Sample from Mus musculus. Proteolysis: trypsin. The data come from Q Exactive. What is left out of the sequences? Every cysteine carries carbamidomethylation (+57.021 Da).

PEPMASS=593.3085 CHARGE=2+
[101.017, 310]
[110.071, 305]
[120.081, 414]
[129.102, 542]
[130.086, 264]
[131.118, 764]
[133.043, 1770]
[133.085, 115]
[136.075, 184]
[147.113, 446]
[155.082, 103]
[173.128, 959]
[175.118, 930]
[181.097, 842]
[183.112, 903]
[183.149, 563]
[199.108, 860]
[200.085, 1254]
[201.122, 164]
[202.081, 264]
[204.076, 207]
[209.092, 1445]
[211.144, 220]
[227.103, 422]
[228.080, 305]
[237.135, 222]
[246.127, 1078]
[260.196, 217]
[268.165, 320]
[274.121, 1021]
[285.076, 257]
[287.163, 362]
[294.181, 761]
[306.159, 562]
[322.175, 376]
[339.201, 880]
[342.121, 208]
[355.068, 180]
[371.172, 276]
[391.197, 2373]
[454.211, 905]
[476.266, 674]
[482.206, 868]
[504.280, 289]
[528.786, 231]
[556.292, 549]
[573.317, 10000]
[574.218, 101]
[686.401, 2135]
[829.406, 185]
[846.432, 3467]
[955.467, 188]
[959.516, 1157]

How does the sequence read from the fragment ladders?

A neutral mass of 1184.602 Da follows from the precursor at m/z 593.3085 with charge 2+.

Reading from the C-terminal end, the y series starts at water plus a proton (19.018):
y1 175.118: +156.100 = R
y2 306.159: +131.041 = M
y4 476.266: +170.107 = perhaps A + V, or G + L/I (order unknown)
y5 573.317: +97.051 = P
y6 686.401: +113.084 = L/I
y7 846.432: +160.031 = C(+57.02)
y8 959.516: +113.084 = L/I
Mass difference, last y ion to MH+: 226.09 = perhaps E + P (order unknown)

Combined: [226.09 Da]LCLP[170.107 Da]MR. These steps give only the mass of each gap. Leu and Ile weigh the same, so both are written L.

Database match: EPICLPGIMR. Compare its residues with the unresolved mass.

The gap of 226.09 is EP, calculated 226.095.
The gap of 170.107 is GI, calculated 170.106.
Its calculated mass is 1184.605 Da, and the precursor gives 1184.602.

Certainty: 0.99
Fragment assignments:
m/z 573.317: y5
m/z 846.432: y7
m/z 686.401: y6
m/z 133.043: imm(C(cam))
m/z 209.092: b2-H2O
m/z 959.516: y8
m/z 246.127: int. IC-CO
m/z 274.121: int. IC
m/z 175.118: y1
m/z 482.206: b4-H2O
m/z 199.108: a2
m/z 476.266: y4
m/z 183.149: int. PI-CO
m/z 306.159: y2
m/z 556.292: y5-NH3
m/z 227.103: b2
m/z 322.175: b3-H2O
m/z 287.163: y5 2+
m/z 268.165: int. LPG
m/z 371.172: int. PIC
m/z 528.786: y9 2+
m/z 211.144: int. PI
m/z 829.406: y7-NH3
m/z 155.082: int. PG